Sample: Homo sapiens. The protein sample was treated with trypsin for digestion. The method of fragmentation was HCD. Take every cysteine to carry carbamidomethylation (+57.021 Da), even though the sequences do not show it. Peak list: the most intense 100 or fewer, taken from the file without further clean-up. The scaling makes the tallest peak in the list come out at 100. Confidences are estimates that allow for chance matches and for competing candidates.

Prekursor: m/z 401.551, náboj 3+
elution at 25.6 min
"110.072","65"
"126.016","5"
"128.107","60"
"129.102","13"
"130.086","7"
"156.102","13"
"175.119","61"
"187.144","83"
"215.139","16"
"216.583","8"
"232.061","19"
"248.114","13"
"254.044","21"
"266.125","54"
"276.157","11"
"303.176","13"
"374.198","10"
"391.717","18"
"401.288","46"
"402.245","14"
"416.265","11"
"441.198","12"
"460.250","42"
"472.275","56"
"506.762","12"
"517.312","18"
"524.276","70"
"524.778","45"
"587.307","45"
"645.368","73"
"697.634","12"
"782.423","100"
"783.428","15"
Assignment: [Acetyl]-LGAHHQTLQR
Estimated confidence: high, 99%
Also possible: none found
Mods: acetylation on the N-terminus | Backbone bonds with an ion: 8 of 9 | From protein: Carbonic anhydrase 5A, mitochondrial (CA5A, P35218) | Precursor neutral mass: 1201.631 Da | Residues whose order the peaks leave open: G2-A3
Ion assignments: 110.072 immonium H, 128.107 a1, 156.102 b1, 175.119 y1, 187.144 internal TL-28, 215.139 internal TL, 266.125 internal HQ, 303.176 y2, 391.717 y6(2+), 416.265 y3, 460.250 y7(2+), 517.312 y4, 524.276 y9(2+), 524.778 y9(2+)+i, 645.368 y5, 782.423 y6, 783.428 y6+i